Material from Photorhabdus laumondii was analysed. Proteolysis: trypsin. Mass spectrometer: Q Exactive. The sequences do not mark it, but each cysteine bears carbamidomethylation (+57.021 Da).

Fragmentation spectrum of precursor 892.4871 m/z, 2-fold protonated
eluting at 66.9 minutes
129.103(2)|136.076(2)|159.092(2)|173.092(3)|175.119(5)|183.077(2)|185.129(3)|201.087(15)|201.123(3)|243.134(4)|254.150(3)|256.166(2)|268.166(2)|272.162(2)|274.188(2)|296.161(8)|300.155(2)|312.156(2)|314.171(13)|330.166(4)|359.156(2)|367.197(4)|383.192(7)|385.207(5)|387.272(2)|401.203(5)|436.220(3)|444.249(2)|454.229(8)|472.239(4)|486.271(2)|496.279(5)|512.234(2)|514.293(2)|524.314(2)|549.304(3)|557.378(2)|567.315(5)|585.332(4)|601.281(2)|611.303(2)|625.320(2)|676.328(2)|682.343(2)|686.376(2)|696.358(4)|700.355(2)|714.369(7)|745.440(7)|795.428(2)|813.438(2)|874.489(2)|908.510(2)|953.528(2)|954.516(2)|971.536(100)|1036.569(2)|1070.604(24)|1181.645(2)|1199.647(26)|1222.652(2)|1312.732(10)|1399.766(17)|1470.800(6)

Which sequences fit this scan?
* EALASLEVPEGMGLIVR | 0.99

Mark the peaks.
173.092 a2; 175.119 y1; 183.077 b2-H2O; 185.129 int(AL); 201.087 b2; 201.123 int(SL); 243.134 int(LE); 254.150 int(LAS-H2O); 256.166 int(ALA); 272.162 int(LAS); 274.188 y2; 296.161 b3-H2O; 312.156 int(SLE-H2O); 314.171 b3; 330.166 int(SLE); 367.197 b4-H2O; 383.192 int(VPEG); 385.207 b4; 387.272 y3; 401.203 int(ASLE); 444.249 a5; 454.229 b5-H2O; 472.239 b5; 486.271 y9++; 557.378 y5; 567.315 b6-H2O; 686.376 a7; 696.358 b7-H2O; 714.369 b7; 745.440 y7; 795.428 b8-H2O; 813.438 b8; 874.489 y8; 953.528 y9-H2O; 954.516 y9-NH3; 971.536 y9; 1070.604 y10; 1181.645 y11-H2O; 1199.647 y11; 1312.732 y12; 1399.766 y13; 1470.800 y14
Probably co-isolated: LGEDFWQDGIVYTIK (2+), giving 300.155 b3; 524.314 y4; 908.510 y8; 1036.569 y9; 1222.652 y10